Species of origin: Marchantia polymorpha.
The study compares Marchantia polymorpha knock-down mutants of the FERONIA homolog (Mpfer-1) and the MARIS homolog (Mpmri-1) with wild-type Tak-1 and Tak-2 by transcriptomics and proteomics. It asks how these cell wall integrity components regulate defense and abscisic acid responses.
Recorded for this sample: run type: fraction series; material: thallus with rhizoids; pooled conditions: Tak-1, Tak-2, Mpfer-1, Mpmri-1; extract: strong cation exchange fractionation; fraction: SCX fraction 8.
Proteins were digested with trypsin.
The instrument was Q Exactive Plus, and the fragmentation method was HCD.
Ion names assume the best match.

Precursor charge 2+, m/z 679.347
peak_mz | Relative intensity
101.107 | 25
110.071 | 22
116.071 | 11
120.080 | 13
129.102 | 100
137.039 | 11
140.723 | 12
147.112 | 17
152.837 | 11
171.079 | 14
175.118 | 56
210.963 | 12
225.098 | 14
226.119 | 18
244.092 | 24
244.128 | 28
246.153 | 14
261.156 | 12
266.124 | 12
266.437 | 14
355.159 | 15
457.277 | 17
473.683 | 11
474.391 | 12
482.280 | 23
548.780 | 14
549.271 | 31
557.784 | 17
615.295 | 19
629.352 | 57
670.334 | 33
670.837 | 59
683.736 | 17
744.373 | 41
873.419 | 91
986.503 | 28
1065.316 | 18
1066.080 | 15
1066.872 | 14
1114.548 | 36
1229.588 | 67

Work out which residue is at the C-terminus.
Arginine, R.

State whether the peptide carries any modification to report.
No.

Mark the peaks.
175.118: y(1), 246.153: y(2), 482.280: y(4), 629.352: y(5), 744.373: y(6), 873.419: y(7), 986.503: y(8), 1114.548: y(9), 557.784: y(9)++, 1229.588: y(10), 615.295: y(10)++, 244.128: b(2), 548.780: y(9)-H2O++, 549.271: y(9)-NH3++, 226.119: b(2)-H2O, 355.159: b(3)-NH3, 101.107: a(1), 670.334: precursor-H2O++, 670.837: precursor-NH3++, 244.092: internal-DQ, 110.071: immonium H, 120.080: immonium F

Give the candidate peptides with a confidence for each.
KDQIEDFHVAR
Probability: 99%

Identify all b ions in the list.
b2.

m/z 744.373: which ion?
m/z 744.373 is y(6): the last 6 residues (DFHVAR), charge 1+.

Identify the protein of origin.
PPM-type phosphatase domain-containing protein (AXG93_3205s1010, A0A176WPC1), residues 37 to 47 (other genes whose proteins hold it: 1).